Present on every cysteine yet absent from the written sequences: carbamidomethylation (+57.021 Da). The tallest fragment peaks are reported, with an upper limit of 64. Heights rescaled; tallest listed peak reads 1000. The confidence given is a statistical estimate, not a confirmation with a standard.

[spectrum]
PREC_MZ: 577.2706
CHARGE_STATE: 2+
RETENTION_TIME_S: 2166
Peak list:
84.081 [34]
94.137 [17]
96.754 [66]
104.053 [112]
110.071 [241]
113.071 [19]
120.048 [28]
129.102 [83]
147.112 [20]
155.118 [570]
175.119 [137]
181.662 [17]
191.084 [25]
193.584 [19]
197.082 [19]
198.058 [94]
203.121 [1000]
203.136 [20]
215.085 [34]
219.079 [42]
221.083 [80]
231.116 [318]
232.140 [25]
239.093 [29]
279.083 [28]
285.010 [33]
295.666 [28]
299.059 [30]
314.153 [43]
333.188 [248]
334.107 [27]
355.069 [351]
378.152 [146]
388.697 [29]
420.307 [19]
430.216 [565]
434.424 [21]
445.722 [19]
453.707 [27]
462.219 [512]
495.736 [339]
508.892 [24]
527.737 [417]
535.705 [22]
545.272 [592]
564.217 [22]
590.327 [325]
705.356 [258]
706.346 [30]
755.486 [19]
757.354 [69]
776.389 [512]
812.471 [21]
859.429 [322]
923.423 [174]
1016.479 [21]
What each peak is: 175.119 = y1 +R | 232.140 = y2 +G | 333.188 = y3 +T | 590.327 = y5 +KE | 295.666 = y5++ | 705.356 = y6 +D | 776.389 = y7 +A | 388.697 = y7++ | 923.423 = y8 +M(ox) | 462.219 = y8++ | 527.737 = y9++ +M | 231.116 = b2 +VM | 378.152 = b3 +M(ox) | 564.217 = b5 +AD | 859.429 = y8-CH4SO | 430.216 = y8-CH4SO++ | 453.707 = y8-NH3++ | 495.736 = y9-CH4SO++ | 314.153 = b3-CH4SO | 757.354 = b7-CH4SO | 203.121 = a2 | 545.272 = precursor-CH4SO++ | 191.084 = M(ox)A-CO internal | 219.079 = M(ox)A internal | 279.083 = MM(ox) internal | 334.107 = M(ox)AD internal | 84.081 = Imm-K-NH3 | 104.053 = Imm-M
Proposed sequence: VMM(ox)ADKETGR
Certainty: 0.99
Precursor mass error: -0.1 ppm | Intensity explained: 76% | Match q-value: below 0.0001

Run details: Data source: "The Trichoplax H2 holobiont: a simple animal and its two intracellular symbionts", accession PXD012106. The biological source of the sample is Trichoplax sp. H2. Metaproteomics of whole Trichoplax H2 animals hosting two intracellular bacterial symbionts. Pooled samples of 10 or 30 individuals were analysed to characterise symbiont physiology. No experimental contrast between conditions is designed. Recorded for this sample: material: whole animals. The digesting enzyme was trypsin. The spectra come from Q Exactive, and fragmentation was by HCD.